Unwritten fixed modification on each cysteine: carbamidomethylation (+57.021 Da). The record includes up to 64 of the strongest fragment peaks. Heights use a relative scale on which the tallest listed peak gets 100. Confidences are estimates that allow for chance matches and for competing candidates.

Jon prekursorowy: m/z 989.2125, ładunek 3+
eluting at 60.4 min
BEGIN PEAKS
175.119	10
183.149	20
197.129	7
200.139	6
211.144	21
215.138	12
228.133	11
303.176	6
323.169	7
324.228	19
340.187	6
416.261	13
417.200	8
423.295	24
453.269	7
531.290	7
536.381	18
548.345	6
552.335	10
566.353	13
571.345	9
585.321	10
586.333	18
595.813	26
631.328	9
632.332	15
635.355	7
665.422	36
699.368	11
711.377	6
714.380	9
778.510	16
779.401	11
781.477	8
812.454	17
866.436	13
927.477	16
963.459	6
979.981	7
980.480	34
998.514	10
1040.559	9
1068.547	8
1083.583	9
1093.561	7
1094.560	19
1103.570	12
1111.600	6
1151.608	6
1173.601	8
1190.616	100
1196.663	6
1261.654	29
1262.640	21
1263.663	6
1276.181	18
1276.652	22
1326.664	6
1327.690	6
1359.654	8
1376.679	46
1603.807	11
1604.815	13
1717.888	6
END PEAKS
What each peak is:
y1+ 175.119
int IP-CO 183.149
int LN-CO 200.139
int IP 211.144
a2+ 215.138
int LN 228.133
y2+ 303.176
int IPL 324.228
b3+ 340.187
y3+ 416.261
int PLLV 423.295
b4+ 453.269
y4+ 531.290
int PLLVL 536.381
b5-H2O+ 548.345
b5+ 566.353
int PSSSLL 585.321
y10++ 595.813
y11++ 631.328
y5+ 632.332
b6+ 665.422
b7+ 778.510
y6+ 779.401
y7+ 866.436
y8-NH3+ 963.459
y8+ 980.480
y9+ 1093.561
y20++ 1094.560
y10-NH3+ 1173.601
y10+ 1190.616
y11+ 1261.654
y12-NH3+ 1359.654
y12+ 1376.679
y14+ 1603.807
y14+ 13C 1604.815
Possible identities:
- EIPLLVLPSSSLLNLDAPLNSFTDLQR, high, 99%
Chemical formula: C134H221N33O42; Calculated mass: 2964.6172 Da; Share of listed intensity explained: 68%; Backbone bonds with an ion: 18 of 26; Measured neutral mass: 2964.616 Da; Order not fixed by the main ion series: E1-P3, P8-L13, N14-L15

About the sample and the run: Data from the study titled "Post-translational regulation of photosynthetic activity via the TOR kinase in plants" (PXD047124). The sample was prepared from Nicotiana benthamiana. Conditions of this sample: material: leaf; treatment: vehicle (DMSO). The proteins underwent trypsin digestion. Instrument = Q Exactive; fragmentation = HCD.